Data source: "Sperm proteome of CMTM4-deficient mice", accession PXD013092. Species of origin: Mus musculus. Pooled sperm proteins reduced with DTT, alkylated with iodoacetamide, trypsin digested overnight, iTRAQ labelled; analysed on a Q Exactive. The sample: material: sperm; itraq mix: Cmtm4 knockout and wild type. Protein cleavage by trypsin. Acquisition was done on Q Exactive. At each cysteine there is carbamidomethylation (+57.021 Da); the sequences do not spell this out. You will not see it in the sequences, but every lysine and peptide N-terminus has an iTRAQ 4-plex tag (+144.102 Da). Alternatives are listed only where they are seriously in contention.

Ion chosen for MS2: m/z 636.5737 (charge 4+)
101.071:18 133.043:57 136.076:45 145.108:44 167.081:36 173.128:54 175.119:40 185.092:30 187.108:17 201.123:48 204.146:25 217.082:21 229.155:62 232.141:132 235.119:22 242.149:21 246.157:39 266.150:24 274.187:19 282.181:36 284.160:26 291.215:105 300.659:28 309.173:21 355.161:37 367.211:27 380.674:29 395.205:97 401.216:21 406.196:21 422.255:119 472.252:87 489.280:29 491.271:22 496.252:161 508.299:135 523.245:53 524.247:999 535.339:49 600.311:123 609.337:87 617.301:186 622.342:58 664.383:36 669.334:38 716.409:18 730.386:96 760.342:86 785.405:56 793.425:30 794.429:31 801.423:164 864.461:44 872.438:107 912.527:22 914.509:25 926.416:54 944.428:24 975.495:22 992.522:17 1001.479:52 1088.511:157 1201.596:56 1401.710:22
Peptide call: TPEQCPSVVSLLSESYNPHVR (99%)
Molecular formula: C107[13C]3H175N30[15N]O36S | Precursor error: +1.9 ppm | Share of listed intensity explained: 31% | Bond coverage: 15 of 20 | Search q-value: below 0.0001 | Protein match: 26S proteasome non-ATPase regulatory subunit 1 (Psmd1, Q3TXS7) | Protein's organism: Mus musculus | Neutral mass: 2542.266 Da | Order not fixed by the main ion series: P2-E3, P6-S7, S10-L11, P18-H19
Identified fragments:
y1+: 175.119
y2+: 274.187
y4+: 508.299
y5+: 622.342
y6+: 785.405
y7+: 872.438
y8+: 1001.479
y9+: 1088.511
y10+: 1201.596
y12+: 1401.710
b1+: 246.157
b3+: 472.252
b4+: 600.311
b5+: 760.342
b7+: 944.428
y4-NH3+: 491.271
b7-H2O+: 926.416
internal-PSV-H2O: 266.150
internal-PSV: 284.160
internal-PEQ: 355.161
Q immonium: 101.071
C(cam) immonium: 133.043
Y immonium: 136.076
cleaved tag: 145.108